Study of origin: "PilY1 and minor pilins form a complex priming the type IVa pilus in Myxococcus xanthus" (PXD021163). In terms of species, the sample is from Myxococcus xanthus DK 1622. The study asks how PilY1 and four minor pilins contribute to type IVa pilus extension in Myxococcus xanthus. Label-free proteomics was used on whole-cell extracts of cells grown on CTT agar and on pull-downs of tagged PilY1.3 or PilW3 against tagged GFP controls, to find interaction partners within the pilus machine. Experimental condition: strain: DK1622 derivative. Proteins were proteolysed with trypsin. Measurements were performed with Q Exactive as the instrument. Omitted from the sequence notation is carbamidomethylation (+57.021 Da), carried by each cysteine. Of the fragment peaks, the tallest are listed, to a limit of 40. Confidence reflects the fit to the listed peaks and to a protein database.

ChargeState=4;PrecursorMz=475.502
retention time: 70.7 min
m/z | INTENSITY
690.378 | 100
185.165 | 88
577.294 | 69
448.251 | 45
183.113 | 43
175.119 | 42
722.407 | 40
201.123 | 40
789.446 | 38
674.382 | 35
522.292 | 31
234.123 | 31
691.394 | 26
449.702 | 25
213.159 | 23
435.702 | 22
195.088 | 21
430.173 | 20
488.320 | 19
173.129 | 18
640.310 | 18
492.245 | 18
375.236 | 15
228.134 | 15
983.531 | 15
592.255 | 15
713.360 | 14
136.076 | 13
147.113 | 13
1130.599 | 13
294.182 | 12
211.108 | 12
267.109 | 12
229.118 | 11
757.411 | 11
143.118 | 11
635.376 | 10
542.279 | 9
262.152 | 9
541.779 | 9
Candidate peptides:
1. VLNFGHTFGHVLESVSR [firm, 99%]
Elemental formula: C86H131N25O24; Explained intensity: 48%; Bond coverage: 10 of 16; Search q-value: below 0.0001; Protein match: 3-dehydroquinate synthase (MXAN_3521, Q1D6K8)
Matched peaks:
690.378,y6
185.165,a2
577.294,y5
448.251,y4
175.119,y1
789.446,y7
213.159,b2
195.088,internal GH
228.134,internal LN
983.531,y9
713.360,y13++
1130.599,y10
262.152,y2
Apparently also in the isolation window: EHYPLIGELSLR (3+), giving b2 267.109, y3 375.236, b3 430.173, y4 488.320, b5 640.310, y6 674.382